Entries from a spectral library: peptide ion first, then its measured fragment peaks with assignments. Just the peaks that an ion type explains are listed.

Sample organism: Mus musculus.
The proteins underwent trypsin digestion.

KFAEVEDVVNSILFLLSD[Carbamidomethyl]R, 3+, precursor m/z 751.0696
102.055, 10 [imm E]
120.081, 75 [imm F]
158.092, 8 [y1-NH3]
173.128, 12 [int SI-CO]
175.119, 67 [y1]
184.072, 25 [int NS-H2O]
199.180, 10 [int IL-CO]
201.123, 16 [int SI]
202.081, 13 [int NS]
214.119, 13 [int VN]
227.174, 10 [int IL]
229.117, 9 [int EV]
233.164, 23 [int LF-CO]
261.159, 28 [int LF]
315.166, 8 [int NSI]
344.145, 7 [int VED]
347.166, 17 [y2]
374.243, 13 [int ILF]
417.173, 10 [y3-NH3]
434.198, 66 [y3]
547.282, 81 [y4]
566.287, 8 [b10(2+)]
575.316, 11 [b5]
600.798, 34 [b11-H2O(2+)]
609.800, 25 [b11(2+)]
660.366, 68 [y5]
807.434, 100 [y6]
819.384, 18 [b7]
918.454, 41 [b8]
920.517, 98 [y7]
1017.527, 34 [b9]
1033.600, 11 [y8]
1131.560, 8 [b10]
1200.586, 21 [b11-H2O]
1218.599, 19 [b11]
1234.679, 10 [y10]
1331.686, 10 [b12]
Conf.: probable, 90%